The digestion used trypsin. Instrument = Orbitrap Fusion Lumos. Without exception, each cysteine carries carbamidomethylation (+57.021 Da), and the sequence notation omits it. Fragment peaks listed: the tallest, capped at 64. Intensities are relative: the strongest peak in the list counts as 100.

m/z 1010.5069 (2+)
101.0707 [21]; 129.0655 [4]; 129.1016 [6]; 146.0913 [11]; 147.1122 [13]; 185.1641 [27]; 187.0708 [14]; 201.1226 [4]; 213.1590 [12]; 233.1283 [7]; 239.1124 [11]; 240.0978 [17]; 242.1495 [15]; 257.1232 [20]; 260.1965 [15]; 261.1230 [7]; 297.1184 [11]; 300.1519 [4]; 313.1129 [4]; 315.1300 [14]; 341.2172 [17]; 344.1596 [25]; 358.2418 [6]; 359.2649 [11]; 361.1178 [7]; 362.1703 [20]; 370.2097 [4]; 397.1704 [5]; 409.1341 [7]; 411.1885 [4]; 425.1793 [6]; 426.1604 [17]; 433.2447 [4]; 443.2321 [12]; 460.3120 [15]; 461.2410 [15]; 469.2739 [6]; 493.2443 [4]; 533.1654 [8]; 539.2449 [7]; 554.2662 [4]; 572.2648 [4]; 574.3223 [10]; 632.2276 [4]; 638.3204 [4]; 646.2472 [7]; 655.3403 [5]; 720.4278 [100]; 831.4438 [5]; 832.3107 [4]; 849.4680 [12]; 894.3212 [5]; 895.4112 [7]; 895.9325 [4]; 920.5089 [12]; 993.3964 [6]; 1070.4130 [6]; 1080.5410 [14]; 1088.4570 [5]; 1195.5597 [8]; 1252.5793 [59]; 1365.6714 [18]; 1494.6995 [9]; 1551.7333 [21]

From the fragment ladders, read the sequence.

From precursor m/z 1010.5069 and charge 2+, the neutral mass comes to 2018.999 Da.

Starting from water plus a proton (19.018), the y series reads from the C-terminus:
y1 147.1122: +128.0944 = K
y2 260.1965: +113.0843 = L/I
y3 359.2649: +99.0684 = V
y4 460.3120: +101.0471 = T
y6 720.4278: +260.1158 = maybe L/I + M(+15.99), or P + Y; order not shown
y7 849.4680: +129.0402 = E
y8 920.5089: +71.0409 = A
y9 1080.5410: +160.0321 = C(+57.02)
y10 1195.5597: +115.0187 = D
y11 1252.5793: +57.0196 = G
y12 1365.6714: +113.0921 = L/I
y13 1494.6995: +129.0281 = E
y14 1551.7333: +57.0338 = G
Step from the final y ion to the whole peptide (MH+): 468.27 = a gap, not read here

b ladder (N-terminus first), start = proton (1.007):
b2 213.1590: +212.1517 = maybe L/I + V; order not shown
b3 341.2172: +128.0582 = Q
b4 469.2739: +128.0567 = Q
b 655.3403: +186.0664 = maybe W, or A + D, or E + G; order not shown

That gives (212.1517 Da)QQGELGDCAE(260.1158 Da)TVLK; these steps do not settle the rest. Each L may be isoleucine.

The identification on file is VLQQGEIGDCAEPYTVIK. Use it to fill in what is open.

The gap of 212.1517 is VL, calculated 212.152.
The gap of 260.1158 is PY, calculated 260.116.
Whole peptide: calculated 2018.998 Da, measured 2018.999.

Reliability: high, 99%
Annotation:
  101.0707 imm Q
  129.1016 y(1)-H2O
  147.1122 y(1)
  185.1641 a(2)
  187.0708 internal GE
  201.1226 internal TV
  213.1590 b(2)
  233.1283 internal PY-CO
  242.1495 internal LQ
  257.1232 internal QQ
  260.1965 y(2)
  261.1230 internal PY
  297.1184 internal QGE-H2O
  315.1300 internal QGE
  341.2172 b(3)
  344.1596 internal PYT-H2O
  359.2649 y(3)
  361.1178 internal CAE
  362.1703 internal PYT
  370.2097 internal LQQ
  460.3120 y(4)
  461.2410 internal PYTV
  469.2739 b(4)
  574.3223 internal PYTVI
  638.3204 b(6)-NH3
  655.3403 b(6)
  720.4278 y(6)
  849.4680 y(7)
  920.5089 y(8)
  1080.5410 y(9)
  1195.5597 y(10)
  1252.5793 y(11)
  1365.6714 y(12)
  1494.6995 y(13)
  1551.7333 y(14)